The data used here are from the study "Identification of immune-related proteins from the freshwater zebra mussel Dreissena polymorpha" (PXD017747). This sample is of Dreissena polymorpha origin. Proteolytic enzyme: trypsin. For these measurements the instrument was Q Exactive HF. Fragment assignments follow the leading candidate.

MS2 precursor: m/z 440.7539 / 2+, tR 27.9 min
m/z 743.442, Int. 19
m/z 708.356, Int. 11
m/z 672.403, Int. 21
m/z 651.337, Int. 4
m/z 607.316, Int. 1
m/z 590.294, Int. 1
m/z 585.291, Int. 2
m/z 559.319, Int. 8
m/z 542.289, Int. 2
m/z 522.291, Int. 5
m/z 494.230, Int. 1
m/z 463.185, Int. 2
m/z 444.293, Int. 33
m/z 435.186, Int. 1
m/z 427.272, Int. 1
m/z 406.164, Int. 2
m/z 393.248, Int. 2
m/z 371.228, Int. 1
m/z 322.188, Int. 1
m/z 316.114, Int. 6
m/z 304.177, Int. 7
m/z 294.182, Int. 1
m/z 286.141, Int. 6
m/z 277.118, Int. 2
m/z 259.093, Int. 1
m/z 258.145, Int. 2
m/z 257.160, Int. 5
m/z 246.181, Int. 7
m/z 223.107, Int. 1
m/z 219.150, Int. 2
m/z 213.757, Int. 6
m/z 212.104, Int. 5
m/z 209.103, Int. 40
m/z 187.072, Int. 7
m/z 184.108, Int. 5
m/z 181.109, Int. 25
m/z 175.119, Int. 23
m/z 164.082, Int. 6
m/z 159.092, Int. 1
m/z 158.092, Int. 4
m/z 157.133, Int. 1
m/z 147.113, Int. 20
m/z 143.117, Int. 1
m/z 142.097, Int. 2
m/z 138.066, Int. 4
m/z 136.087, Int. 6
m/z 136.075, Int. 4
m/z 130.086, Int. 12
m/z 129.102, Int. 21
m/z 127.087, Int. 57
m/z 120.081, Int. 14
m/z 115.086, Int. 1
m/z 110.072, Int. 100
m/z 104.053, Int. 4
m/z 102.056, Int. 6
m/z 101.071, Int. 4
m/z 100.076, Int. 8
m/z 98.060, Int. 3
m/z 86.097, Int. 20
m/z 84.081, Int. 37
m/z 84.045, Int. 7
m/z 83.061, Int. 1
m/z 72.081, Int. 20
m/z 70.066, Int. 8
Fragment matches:
175.119	y(1)
444.293	y(4)
559.319	y(5)
672.403	y(6)
743.442	y(7)
209.103	b(2)
322.188	b(3)
607.316	b(6)
158.092	y(1)-NH3
257.160	y(2)-NH3
542.289	y(5)-NH3
304.177	b(3)-H2O
181.109	a(2)
286.141	int. IDG
72.081	Imm-V
86.097	Imm-L/I
110.072	Imm-H
Call: HAIDGLVR (confidence 0.99)
PTMs: none | Elemental formula: C38H65N13O11 | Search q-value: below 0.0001 | Precursor neutral mass: 879.493 Da | Order not shown by the fragments: G5-L6